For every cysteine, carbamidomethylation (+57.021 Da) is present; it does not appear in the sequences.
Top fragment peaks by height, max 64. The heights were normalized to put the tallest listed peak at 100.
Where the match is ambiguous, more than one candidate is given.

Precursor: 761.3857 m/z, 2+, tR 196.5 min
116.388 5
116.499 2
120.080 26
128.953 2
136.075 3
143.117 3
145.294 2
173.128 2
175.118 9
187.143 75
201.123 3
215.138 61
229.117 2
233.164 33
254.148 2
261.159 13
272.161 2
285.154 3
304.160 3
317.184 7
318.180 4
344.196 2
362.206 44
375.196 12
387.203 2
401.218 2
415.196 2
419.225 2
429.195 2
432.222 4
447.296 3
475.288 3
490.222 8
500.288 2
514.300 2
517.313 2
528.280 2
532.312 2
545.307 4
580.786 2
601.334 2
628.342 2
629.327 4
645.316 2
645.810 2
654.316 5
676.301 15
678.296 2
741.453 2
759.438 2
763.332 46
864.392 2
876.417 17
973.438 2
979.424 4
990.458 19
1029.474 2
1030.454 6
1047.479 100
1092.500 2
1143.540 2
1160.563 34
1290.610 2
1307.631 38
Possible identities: {"TIFIGNLSWDAER": 0.99}
Formula: C69H104N18O21
Calculated mass: 1520.7623 Da
Intensity explained: 91%
Bond coverage: 11 of 12
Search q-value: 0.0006
Precursor neutral mass: 1520.757 Da
Peptide ends: one end was not made by the enzyme
Assigned peaks:
| m/z | ion |
|---|---|
| 1047.479 | y9 |
| 187.143 | a2 |
| 215.138 | b2 |
| 763.332 | y6 |
| 362.206 | b3 |
| 1307.631 | y11 |
| 1160.563 | y10 |
| 233.164 | IF-CO internal |
| 120.080 | immonium F |
| 990.458 | y8 |
| 876.417 | y7 |
| 676.301 | y5 |
| 261.159 | IF internal |
| 375.196 | y3 |
| 175.118 | y1 |
| 490.222 | y4 |
| 1030.454 | y9-NH3 |
| 654.316 | y11 2+ |
| 629.327 | b6-NH3 |
| 432.222 | FIGN internal |
| 318.180 | FIG internal |
| 285.154 | IGN internal |
| 304.160 | y2 |
| 201.123 | LS internal |
| 475.288 | b4 |
| 447.296 | a4 |
| 1290.610 | y11-NH3 |
| 645.810 | y11-NH3 2+ |
| 580.786 | y10 2+ |
| 344.196 | b3-H2O |
| 387.203 | LSW internal |
| 514.300 | b5-H2O |
| 1029.474 | y9-H2O |
| 628.342 | b6-H2O |
| 759.438 | b7 |
| 1143.540 | y10-NH3 |
| 532.312 | b5 |
| 645.316 | y11-H2O 2+ |
| 173.128 | LS-CO internal |
| 973.438 | y8-NH3 |

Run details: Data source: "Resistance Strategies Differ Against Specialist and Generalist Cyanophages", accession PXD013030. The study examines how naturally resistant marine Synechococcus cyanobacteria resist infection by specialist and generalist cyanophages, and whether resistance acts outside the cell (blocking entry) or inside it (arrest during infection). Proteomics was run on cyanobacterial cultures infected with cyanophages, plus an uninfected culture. Conditions of this sample: organism: Synechococcus; treatment: cyanophage infection. The protease here was trypsin. The mass spectrometer used was Q Exactive, with HCD as the fragmentation method.